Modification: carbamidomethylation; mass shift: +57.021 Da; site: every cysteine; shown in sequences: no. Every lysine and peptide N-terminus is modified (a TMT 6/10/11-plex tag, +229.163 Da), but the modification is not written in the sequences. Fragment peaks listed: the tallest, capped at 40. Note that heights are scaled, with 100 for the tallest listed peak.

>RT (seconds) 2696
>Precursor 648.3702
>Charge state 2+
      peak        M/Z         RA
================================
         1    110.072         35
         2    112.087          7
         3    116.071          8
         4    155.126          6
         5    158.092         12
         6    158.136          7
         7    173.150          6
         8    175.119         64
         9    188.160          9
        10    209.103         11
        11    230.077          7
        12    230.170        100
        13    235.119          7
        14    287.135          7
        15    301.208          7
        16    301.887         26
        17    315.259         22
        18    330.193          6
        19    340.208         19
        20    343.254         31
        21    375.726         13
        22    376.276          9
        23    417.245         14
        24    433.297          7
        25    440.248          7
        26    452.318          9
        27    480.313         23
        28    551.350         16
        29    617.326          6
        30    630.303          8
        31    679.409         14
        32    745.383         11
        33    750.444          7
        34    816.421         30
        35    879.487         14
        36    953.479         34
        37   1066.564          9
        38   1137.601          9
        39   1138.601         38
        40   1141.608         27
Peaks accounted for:
y1 175.119
y3 417.245
y5 617.326
y6 745.383
y7 816.421
y8 953.479
b1 343.254
b2 480.313
b3 551.350
b4 679.409
b4^2 340.208
b5 750.444
b5^2 375.726
b6 879.487
b6^2 440.248
y1-NH3 158.092
y2-NH3 287.135
a1 315.259
a2 452.318
int(HA) 209.103
immonium H 110.072
immonium R-NH3 112.087
whole tag 230.170
Candidate: LHAQAELER (almost certain)
Modifications: only the fixed ones
Theoretical neutral mass: 1294.7196 Da
Matched intensity: 72%
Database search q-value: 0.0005
Species: Mus musculus
Stretches of unproven order: L7-E8

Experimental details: The biological material was derived from Mus musculus. Hearts lysed with or without subcellular fractionation, reduced (TCEP), alkylated (CAM), methanol/chloroform precipitated, trypsin digested, TMT 10-plex labelled (adult) or label-free (e9.5), StageTip or high-pH reversed-phase fractionated into 10 fractions, LC-MS/MS on Q Exactive HF. The sample: material: heart; mixed conditions: sexes and strains or genotypes in one TMT set; fraction: 3. Digestion protease: trypsin. These are HCD spectra acquired on Q Exactive HF.